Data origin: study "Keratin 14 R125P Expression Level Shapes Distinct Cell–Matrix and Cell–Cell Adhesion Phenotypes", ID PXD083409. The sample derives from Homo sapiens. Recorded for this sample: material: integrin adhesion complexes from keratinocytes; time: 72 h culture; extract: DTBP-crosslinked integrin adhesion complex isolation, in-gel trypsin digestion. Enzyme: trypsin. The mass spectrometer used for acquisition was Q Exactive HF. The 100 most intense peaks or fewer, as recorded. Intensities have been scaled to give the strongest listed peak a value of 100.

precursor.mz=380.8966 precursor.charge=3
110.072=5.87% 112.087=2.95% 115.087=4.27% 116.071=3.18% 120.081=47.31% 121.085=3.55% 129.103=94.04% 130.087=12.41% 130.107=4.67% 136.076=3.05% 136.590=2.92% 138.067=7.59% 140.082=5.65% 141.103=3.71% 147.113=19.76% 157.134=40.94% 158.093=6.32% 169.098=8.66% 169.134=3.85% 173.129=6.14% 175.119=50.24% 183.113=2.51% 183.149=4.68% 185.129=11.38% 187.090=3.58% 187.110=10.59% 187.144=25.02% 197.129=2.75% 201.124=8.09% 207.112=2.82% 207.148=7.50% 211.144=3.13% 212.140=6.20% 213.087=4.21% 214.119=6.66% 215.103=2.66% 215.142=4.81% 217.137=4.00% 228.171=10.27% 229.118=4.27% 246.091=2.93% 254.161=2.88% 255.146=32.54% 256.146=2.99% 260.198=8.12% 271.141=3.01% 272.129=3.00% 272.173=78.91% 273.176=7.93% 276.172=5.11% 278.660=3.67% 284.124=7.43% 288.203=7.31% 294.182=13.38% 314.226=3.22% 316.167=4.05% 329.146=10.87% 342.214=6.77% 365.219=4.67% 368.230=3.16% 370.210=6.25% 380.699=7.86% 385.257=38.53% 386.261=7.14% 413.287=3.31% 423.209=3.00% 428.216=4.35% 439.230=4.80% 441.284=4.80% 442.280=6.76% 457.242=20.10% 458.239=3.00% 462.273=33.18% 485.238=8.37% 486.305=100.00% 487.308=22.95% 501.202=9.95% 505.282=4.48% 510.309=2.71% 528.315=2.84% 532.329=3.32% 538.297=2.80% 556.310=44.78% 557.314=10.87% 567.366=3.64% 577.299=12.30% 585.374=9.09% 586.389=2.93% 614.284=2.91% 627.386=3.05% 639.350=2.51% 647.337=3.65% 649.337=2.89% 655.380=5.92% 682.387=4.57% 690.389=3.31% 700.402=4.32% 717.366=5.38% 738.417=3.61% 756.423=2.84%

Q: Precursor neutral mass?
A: 1139.668 Da, i.e. (m/z − 1.00728) × 3.

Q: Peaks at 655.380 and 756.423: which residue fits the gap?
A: The gap amounts to 101.043; the matching residue is threonine (T) at residue mass 101.048.

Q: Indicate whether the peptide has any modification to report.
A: Nope.

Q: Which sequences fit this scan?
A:
1) VKGGVDVTLPR, 98%

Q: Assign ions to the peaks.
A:
  112.09 imm R-NH3
  136.59 y2^2
  158.09 y1-NH3
  173.13 internal VT-CO
  175.12 y1
  183.11 internal VT-H2O
  187.11 internal VD-CO
  201.12 internal VT
  211.14 b2-NH3
  212.14 b5-H2O^2
  214.12 internal GGV
  215.10 internal VD
  228.17 b2
  254.16 y2-H2O
  255.15 y2-NH3
  272.17 y2
  273.18 y2+i
  278.66 b6^2
  329.15 internal GGVD
  342.21 b4
  368.23 y3-NH3
  385.26 y3
  386.26 y3+i
  413.29 a5
  441.28 b5
  486.31 y4
  487.31 y4+i
  528.32 a6
  538.30 b6-H2O
  556.31 b6
  557.31 b6+i
  567.37 y5-H2O
  585.37 y5
  627.39 a7
  655.38 b7
  682.39 y6-H2O
  700.40 y6
  738.42 b8-H2O
  756.42 b8

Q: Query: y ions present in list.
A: y1, y2, y3, y4, y5 and y6.

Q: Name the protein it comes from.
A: Neuroblast differentiation-associated protein AHNAK (AHNAK, Q09666), residues 583 to 593.